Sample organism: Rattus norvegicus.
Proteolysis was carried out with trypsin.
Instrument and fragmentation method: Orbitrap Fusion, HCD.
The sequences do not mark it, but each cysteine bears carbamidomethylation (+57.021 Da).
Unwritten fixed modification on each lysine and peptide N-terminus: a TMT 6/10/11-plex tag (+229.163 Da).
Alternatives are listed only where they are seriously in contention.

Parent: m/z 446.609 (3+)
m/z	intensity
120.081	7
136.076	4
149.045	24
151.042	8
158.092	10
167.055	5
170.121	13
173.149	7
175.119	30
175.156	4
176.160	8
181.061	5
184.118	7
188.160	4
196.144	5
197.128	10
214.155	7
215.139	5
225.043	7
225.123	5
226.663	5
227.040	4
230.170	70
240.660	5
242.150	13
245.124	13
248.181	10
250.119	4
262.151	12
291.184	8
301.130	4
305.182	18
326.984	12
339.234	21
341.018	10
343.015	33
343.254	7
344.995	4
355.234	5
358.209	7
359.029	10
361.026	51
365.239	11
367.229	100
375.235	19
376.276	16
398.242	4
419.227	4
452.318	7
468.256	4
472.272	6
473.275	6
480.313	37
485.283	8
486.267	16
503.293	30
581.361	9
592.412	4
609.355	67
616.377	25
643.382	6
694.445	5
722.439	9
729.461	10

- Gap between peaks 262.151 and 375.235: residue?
  The gap is 113.084, which matches leucine or isoleucine (L/I), residue mass 113.084.

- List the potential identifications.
  HLEILQLSR, probability 99%

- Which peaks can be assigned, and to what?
  175.119 -> y1, 262.151 -> y2, 375.235 -> y3, 503.293 -> y4, 616.377 -> y5, 729.461 -> y6, 367.229 -> b1, 184.118 -> b1(2+), 480.313 -> b2, 240.660 -> b2(2+), 609.355 -> b3, 305.182 -> b3(2+), 722.439 -> b4, 158.092 -> y1-NH3, 245.124 -> y2-NH3, 358.209 -> y3-NH3, 485.283 -> y4-H2O, 486.267 -> y4-NH3, 339.234 -> a1, 452.318 -> a2, 581.361 -> a3, 694.445 -> a4, 214.155 -> int LQ-CO, 242.150 -> int LQ, 355.234 -> int ILQ, 230.170 -> tag ion

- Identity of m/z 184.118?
  m/z 184.118 = b1(2+); the first residue (H), charge 2+.